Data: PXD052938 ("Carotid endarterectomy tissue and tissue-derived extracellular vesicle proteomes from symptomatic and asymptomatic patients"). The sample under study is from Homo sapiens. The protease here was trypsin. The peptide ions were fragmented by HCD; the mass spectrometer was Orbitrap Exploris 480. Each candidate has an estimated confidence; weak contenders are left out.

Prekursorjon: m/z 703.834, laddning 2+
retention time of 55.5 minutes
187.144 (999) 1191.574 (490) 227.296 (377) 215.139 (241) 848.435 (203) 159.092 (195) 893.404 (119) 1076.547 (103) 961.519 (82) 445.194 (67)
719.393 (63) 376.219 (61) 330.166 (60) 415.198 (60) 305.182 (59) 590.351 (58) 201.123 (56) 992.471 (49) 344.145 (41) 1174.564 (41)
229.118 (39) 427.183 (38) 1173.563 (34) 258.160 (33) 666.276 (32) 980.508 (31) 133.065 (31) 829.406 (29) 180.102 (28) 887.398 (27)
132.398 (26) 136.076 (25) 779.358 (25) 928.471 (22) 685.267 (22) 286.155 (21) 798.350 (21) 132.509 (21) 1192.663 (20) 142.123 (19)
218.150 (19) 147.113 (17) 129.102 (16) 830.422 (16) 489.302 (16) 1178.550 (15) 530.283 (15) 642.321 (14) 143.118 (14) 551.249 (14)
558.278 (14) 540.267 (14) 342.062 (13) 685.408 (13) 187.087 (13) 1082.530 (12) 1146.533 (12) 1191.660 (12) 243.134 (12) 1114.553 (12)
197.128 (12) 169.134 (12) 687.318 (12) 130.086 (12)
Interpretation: DLWVNIDQM(ox)EK (0.90)
PTMs: oxidation on M9
Monoisotopic mass: 1405.6548 Da
Cleavages seen: 7 of 10
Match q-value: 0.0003
Neutral mass: 1405.653 Da
Fragment matches: 147.113: y1, 551.249: y4, 666.276: y5, 779.358: y6, 893.404: y7, 992.471: y8, 1178.550: y9, 229.118: b2, 415.198: b3, 129.102: y1-H2O, 130.086: y1-NH3, 829.406: y7-CH4SO, 928.471: y8-CH4SO, 1114.553: y9-CH4SO, 201.123: a2, 159.092: Imm-W
Probably mixed in: TIDDLEETLASAK (2+), giving 215.139: b2, 218.150: y2, 305.182: y3, 330.166: b3, 376.219: y4, 445.194: b4, 489.302: y5, 558.278: b5, 590.351: y6, 687.318: b6, 719.393: y7, 848.435: y8, 961.519: y9, 1076.547: y10, 1191.574: y11